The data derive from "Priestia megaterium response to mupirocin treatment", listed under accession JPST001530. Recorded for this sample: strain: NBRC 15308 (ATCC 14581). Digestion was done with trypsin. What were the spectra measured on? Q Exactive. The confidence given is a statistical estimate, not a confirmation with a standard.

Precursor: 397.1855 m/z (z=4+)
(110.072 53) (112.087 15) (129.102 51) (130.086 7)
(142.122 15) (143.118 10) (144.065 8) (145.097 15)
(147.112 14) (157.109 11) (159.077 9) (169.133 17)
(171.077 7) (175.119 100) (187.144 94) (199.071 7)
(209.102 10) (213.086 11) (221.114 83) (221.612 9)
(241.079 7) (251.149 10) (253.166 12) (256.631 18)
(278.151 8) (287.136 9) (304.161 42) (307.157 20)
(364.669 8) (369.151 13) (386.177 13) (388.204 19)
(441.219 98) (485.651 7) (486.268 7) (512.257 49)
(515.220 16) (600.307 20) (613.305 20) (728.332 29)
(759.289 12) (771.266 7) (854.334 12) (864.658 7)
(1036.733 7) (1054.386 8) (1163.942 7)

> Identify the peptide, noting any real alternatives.
TIRDNEEDTAHER - firm, 99%

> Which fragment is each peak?
110.072 → immonium H
112.087 → immonium R-NH3
157.109 → y1-H2O
175.119 → y1
187.144 → a2
209.102 → internal AH
221.114 → y3^2
256.631 → y4^2
287.136 → y2-NH3
304.161 → y2
307.157 → y5^2
364.669 → y6^2
386.177 → internal RDN
441.219 → y3
486.268 → b4
512.257 → y4
515.220 → internal RDNE
600.307 → b5
613.305 → y5
728.332 → y6

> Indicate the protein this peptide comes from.
YiaA/B two helix domain protein (BG04_5416, A0A0B6A819), residues 58 to 70.

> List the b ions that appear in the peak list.
b4 and b5.

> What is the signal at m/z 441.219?
At m/z 441.219: y3, corresponding to the last 3 residues (HER), charge 1+.

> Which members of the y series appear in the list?
y1, y2, y3, y4, y5 and y6.